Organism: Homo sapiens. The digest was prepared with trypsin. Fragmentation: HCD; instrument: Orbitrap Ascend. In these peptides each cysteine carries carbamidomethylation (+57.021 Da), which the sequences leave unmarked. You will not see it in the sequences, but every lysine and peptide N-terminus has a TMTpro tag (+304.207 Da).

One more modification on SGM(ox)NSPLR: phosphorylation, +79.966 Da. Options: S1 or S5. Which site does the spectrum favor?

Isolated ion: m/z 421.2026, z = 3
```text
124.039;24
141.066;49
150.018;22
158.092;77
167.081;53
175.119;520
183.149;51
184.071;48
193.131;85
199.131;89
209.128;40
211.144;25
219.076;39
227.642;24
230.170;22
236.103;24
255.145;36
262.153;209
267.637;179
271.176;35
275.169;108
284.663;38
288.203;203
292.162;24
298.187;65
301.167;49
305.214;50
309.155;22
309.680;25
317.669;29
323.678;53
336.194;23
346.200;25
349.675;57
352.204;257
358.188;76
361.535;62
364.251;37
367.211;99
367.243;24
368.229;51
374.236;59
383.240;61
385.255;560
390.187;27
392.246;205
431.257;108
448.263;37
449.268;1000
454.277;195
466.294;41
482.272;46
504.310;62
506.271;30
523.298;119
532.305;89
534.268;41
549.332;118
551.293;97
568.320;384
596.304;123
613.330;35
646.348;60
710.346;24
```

SGM(ox)NS(ph)PLR, modified at S5. b1 at 392.246, b2 at 449.268 and b3 at 596.304 will fit S5 but will not fit S1.

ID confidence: confident
Marked peaks: 175.119: y1, 288.203: y2, 385.255: y3, 193.131: y3(2+), 392.246: b1, 449.268: b2, 596.304: b3, 710.346: b4, 158.092: y1-17, 271.176: y2-17, 367.243: y3-18, 368.229: y3-17, 454.277: y4-98, 227.642: y4-98(2+), 568.320: y5-98, 284.663: y5-98(2+), 431.257: b2-18, 532.305: b3-64, 646.348: b4-64, 364.251: a1, 183.149: internal-PL-28, 211.144: internal-PL, 305.214: whole tag